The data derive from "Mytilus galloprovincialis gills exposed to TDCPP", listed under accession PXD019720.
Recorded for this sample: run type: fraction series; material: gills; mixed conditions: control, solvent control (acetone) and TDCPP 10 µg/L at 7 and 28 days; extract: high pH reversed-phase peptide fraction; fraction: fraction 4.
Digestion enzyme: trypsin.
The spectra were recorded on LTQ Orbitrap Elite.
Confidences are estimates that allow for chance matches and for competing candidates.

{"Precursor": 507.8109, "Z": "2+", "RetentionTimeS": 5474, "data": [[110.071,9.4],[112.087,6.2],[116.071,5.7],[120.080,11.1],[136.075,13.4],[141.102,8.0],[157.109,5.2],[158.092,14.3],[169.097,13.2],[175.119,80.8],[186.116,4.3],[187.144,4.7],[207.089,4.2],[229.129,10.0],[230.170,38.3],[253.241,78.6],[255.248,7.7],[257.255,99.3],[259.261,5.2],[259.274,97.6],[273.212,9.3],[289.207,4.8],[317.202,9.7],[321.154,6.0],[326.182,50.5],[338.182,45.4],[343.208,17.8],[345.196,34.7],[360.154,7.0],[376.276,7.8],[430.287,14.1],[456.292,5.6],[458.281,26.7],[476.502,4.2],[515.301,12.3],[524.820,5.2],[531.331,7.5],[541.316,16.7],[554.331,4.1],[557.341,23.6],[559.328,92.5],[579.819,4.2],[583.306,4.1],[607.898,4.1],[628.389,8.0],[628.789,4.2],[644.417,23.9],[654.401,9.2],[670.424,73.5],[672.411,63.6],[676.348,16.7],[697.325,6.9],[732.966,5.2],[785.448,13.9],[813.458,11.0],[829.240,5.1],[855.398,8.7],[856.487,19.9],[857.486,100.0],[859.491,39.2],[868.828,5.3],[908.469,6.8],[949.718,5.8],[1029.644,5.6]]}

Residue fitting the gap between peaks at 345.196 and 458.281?
A difference of 113.085 is observed; it matches leucine or isoleucine (L/I), residue mass 113.084.

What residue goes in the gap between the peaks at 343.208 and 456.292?
The peaks are 113.084 apart, matching leucine or isoleucine (L/I) with residue mass 113.084.

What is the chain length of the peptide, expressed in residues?
Number of residues: 7.

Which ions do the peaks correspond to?
175.12: y1
343.21: y3
456.29: y4
557.34: y5
670.42: y6
345.20: b1
458.28: b2
559.33: b3
672.41: b4
157.11: y1-18
158.09: y1-17
229.13: y2-17
326.18: y3-17
541.32: b3-18
654.40: b4-18
317.20: a1
430.29: a2
531.33: a3
644.42: a4
141.10: int. PA-28
169.10: int. PA
112.09: imm(R-17)
230.17: tag ion

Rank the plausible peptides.
(tmt)-DITLPAR
Confidence: probable

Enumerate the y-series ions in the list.
y1, y3, y4, y5 and y6.

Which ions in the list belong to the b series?
b1, b2, b3 and b4.